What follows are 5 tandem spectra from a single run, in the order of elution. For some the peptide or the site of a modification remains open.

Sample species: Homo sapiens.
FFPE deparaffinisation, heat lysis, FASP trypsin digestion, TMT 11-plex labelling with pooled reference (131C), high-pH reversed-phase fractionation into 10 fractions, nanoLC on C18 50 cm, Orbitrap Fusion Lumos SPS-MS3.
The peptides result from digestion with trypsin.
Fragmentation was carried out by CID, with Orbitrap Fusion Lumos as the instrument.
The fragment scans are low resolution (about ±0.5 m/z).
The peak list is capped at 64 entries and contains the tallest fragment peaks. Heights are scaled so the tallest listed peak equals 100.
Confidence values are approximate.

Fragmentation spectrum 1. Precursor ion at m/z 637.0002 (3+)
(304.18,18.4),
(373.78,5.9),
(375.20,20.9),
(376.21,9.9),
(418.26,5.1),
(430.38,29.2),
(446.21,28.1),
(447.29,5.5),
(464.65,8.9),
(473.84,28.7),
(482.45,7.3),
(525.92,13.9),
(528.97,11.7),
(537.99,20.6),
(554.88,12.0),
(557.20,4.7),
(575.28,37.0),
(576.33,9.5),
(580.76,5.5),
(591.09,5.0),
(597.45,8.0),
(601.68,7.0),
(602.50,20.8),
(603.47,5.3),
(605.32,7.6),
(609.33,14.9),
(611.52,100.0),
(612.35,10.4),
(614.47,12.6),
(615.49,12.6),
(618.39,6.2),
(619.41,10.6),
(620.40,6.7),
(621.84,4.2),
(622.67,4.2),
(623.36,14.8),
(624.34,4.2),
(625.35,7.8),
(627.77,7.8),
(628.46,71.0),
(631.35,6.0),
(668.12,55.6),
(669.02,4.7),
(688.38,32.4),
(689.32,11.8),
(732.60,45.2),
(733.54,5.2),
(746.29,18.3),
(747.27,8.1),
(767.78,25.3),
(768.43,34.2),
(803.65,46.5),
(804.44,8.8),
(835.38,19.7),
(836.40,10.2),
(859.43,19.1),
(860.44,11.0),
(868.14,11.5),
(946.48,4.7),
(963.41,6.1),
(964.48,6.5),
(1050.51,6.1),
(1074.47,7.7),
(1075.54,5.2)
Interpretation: (+229.16)-QMEQISQFLQ(+0.98)AAER (secure)
Fragment matches:
y2: 304.18
y3: 375.20
y7(2+): 418.26
b5(2+): 430.38
y4: 446.21
y4 M+1: 447.29
y8(2+): 482.45
y9(2+): 525.92
b7-H2O(2+): 528.97
b7(2+): 537.99
y5-H2O: 557.20
y5: 575.28
y5 M+1: 576.33
b8-H2O(2+): 602.50
b8(2+): 611.52
b3: 618.39
b9(2+): 668.12
y6: 688.38
y6 M+1: 689.32
b10(2+): 732.60
b4: 746.29
b4 M+1: 747.27
b12(2+): 803.65
y7: 835.38
y7 M+1: 836.40
b5: 859.43
b5 M+1: 860.44
b13(2+): 868.14
b6: 946.48
y8: 963.41
y9: 1050.51
b7: 1074.47
b7 M+1: 1075.54

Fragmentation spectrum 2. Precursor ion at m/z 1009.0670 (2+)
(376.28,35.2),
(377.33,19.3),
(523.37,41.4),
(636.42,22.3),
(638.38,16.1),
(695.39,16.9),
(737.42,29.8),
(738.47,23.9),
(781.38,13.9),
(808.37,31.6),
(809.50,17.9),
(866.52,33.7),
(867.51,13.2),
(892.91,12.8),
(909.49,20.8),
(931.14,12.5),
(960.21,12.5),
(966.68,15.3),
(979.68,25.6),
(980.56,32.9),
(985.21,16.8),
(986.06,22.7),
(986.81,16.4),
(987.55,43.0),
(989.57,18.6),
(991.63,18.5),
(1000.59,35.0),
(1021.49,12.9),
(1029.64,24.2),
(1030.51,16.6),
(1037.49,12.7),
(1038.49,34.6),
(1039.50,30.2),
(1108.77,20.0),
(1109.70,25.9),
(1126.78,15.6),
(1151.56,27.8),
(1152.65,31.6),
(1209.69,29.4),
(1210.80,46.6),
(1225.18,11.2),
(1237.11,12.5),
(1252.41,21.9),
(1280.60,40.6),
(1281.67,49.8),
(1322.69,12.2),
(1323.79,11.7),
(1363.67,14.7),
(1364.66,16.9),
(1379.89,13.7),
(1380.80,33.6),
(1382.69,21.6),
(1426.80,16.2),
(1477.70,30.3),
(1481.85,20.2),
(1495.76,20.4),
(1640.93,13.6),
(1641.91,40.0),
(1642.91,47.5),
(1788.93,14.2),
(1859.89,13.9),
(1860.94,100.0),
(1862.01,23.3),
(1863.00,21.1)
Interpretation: (+229.16)-FC(+57.02)TGLTQ(+0.98)IETLFK(+229.16) (secure)
Fragment matches:
y1: 376.28
y2: 523.37
y3: 636.42
b3: 638.38
b4: 695.39
y4: 737.42
b5: 808.37
b5 M+1: 809.50
y5: 866.52
y5 M+1: 867.51
b6: 909.49
y6: 979.68
b7-NH3: 1021.49
b7: 1038.49
y7: 1108.77
b8: 1151.56
y8: 1209.69
b9: 1280.60
y9: 1322.69
y9 M+1: 1323.79
b10-H2O: 1363.67
b10-NH3: 1364.66
y10: 1379.89
b11-NH3: 1477.70
y12: 1640.93
b12: 1641.91
b12 M+1: 1642.91

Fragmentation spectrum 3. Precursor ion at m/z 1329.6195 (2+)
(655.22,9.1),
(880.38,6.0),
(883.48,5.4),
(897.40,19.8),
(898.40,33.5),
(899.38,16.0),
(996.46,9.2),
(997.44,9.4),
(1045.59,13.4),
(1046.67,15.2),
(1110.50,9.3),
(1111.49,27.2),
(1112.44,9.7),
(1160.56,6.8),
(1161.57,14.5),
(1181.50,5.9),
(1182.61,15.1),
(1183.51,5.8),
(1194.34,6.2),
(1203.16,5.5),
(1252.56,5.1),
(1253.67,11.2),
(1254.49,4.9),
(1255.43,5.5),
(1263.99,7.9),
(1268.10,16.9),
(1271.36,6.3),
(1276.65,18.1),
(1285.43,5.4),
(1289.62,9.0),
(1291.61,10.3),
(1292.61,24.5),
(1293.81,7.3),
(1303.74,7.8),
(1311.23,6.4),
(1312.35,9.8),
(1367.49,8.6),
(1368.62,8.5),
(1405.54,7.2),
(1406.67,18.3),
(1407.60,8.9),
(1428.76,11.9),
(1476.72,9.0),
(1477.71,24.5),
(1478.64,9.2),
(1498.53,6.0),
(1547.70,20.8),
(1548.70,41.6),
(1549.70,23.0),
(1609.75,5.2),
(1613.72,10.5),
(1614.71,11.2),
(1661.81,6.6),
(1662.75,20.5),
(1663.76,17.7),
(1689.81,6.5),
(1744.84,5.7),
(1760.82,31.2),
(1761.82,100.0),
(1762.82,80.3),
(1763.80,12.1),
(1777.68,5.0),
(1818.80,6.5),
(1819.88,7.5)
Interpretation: (+229.16)-VYIN(+0.98)YYDMNAANVGWN(+0.98)NSTFA (outside chance); else (+229.16)-VYIN(+0.98)YYDMNAANVGWNN(+0.98)STFA (outside chance); else (+229.16)-VYINYYDMN(+0.98)AANVGWNN(+0.98)STFA (outside chance); else (+229.16)-VYINYYDMN(+0.98)AANVGWN(+0.98)NSTFA (outside chance)
These differ only in where the modification sits.
Fragment matches under the best match:
y8-NH3: 880.38
b5: 883.48
y8: 897.40
y9: 996.46
b6: 1046.67
y10: 1110.50
b7: 1161.57
y11: 1181.50
y12: 1252.56
b8: 1292.61
b8 M+1: 1293.81
b9: 1406.67
b9 M+1: 1407.60
b10: 1477.71
b10 M+1: 1478.64
b11: 1548.70
b11 M+1: 1549.70
b12: 1662.75
b12 M+1: 1663.76
b13-NH3: 1744.84
b13: 1761.82
b13 M+1: 1762.82
b14: 1818.80
b14 M+1: 1819.88

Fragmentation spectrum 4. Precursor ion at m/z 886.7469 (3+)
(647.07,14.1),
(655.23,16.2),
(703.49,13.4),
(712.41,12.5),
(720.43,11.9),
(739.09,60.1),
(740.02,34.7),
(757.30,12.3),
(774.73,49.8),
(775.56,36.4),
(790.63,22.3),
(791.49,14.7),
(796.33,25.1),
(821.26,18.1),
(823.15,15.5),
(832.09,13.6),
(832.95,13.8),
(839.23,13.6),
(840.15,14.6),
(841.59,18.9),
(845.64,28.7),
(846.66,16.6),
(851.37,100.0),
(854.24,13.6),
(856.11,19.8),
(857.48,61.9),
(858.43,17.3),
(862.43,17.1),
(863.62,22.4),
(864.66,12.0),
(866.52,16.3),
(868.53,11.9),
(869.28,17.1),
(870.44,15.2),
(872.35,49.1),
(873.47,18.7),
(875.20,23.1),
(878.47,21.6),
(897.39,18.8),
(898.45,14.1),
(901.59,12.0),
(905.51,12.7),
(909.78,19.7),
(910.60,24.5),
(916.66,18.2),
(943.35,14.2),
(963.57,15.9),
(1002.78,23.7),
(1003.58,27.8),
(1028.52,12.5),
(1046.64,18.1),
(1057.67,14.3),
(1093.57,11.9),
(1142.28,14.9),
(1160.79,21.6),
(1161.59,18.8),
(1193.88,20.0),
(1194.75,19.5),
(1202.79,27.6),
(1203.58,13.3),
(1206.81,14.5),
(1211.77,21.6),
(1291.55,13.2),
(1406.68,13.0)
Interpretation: (+229.16)-VYIN(+0.98)YYDMNAANVGWN(+0.98)NSTFA (uncertain); else (+229.16)-VYIN(+0.98)YYDMNAANVGWNN(+0.98)STFA (outside chance); else (+229.16)-VYIN(+0.98)YYDMNAAN(+0.98)VGWNNSTFA (outside chance)
These differ only in where the modification sits.
Fragment matches under the best match:
b4: 720.43
b10(2+): 739.09
b11(2+): 774.73
b12(2+): 832.09
b13-H2O(2+): 872.35
y8: 897.39
b6-H2O: 1028.52
b6: 1046.64
b19(2+): 1211.77
b9: 1406.68

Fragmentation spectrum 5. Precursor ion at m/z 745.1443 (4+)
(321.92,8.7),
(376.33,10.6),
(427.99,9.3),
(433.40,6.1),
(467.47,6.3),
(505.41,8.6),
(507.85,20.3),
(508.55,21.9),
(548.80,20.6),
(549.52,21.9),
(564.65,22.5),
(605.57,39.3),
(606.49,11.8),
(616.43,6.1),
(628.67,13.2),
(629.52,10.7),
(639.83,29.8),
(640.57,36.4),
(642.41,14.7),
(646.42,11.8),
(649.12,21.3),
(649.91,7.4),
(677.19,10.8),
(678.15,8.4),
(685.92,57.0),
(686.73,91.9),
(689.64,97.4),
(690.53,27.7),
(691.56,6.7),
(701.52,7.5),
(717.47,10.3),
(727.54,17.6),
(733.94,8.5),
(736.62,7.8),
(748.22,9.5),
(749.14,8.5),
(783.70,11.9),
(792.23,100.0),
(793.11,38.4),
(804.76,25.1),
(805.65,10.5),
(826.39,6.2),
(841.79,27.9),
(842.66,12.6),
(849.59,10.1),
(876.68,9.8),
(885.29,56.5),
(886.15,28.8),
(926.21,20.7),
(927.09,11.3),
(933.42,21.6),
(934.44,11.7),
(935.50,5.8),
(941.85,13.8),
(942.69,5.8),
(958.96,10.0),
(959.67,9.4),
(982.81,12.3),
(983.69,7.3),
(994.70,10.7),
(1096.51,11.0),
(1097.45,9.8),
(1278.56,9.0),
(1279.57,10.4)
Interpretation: (+229.16)-MPC(+57.02)AEDYLSVVLN(+0.98)QLC(+57.02)VLHEK(+229.16) (uncertain); else (+229.16)-MPC(+57.02)AEDYLSVVLNQ(+0.98)LC(+57.02)VLHEK(+229.16) (uncertain)
These differ only in where the modification sits.
Fragment matches under the best match:
y3(2+): 321.92
y1: 376.33
y5(2+): 427.99
b6(2+): 467.47
y2: 505.41
y6(2+): 507.85
y7(2+): 564.65
b8(2+): 605.57
y3: 642.41
y9(2+): 685.92
b10-H2O(2+) or b4: 689.64
b11(2+): 748.22
y11(2+): 792.23
b12(2+): 804.76
y12(2+): 841.79
y13(2+): 885.29
b14(2+): 926.21
b6: 933.42
b6 M+1: 934.44
y14(2+): 941.85
b15(2+): 982.81
b7: 1096.51
b9-H2O: 1278.56